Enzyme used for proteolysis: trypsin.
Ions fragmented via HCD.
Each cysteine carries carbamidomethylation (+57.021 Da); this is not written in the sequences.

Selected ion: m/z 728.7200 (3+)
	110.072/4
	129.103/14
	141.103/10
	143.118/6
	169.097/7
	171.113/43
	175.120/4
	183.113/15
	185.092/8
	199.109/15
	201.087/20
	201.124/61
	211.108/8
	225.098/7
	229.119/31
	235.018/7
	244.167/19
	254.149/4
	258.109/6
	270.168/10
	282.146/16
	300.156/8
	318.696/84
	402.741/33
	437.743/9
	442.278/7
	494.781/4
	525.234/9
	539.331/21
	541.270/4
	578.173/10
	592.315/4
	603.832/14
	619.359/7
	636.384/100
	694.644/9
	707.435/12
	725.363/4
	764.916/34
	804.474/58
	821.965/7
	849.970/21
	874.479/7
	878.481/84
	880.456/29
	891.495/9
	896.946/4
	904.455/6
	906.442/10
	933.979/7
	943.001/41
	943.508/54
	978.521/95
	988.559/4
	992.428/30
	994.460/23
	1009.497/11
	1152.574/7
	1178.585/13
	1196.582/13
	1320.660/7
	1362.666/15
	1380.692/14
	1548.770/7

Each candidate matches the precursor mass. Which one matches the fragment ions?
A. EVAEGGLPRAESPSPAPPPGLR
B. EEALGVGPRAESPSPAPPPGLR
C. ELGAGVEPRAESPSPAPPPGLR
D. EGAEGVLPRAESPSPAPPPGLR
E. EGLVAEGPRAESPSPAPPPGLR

A; EVAEGGLPRAESPSPAPPPGLR. Ion matches (b and y): 19 for A, 15 for B, 17 for C, 16 for D and 17 for E.

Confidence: 99%
Peak assignments:
- int(PA-CO), 141.10
- int(VA-CO), 143.12
- int(PA), 169.10
- int(VA), 171.11
- y(1), 175.12
- int(SP), 185.09
- int(AE), 201.09
- a(2), 201.12
- b(2)-H2O, 211.11
- b(2), 229.12
- int(AEG), 258.11
- y(5)++, 270.17
- b(3)-H2O, 282.15
- b(3), 300.16
- y(6)++, 318.70
- y(8)++, 402.74
- y(9)-NH3++, 437.74
- y(4), 442.28
- y(10)++, 494.78
- b(6)-H2O, 525.23
- y(5), 539.33
- int(PRAES), 541.27
- y(6)-NH3, 619.36
- y(6), 636.38
- y(15)++, 764.92
- y(8), 804.47
- y(17)++, 849.97
- y(9)-NH3, 874.48
- y(18)++, 878.48
- y(19)++, 943.00
- y(19)++ isotope, 943.51
- y(20)++, 978.52
- y(10), 988.56
- b(12)-H2O, 1178.59
- b(12), 1196.58
- b(14)-H2O, 1362.67
- b(16), 1548.77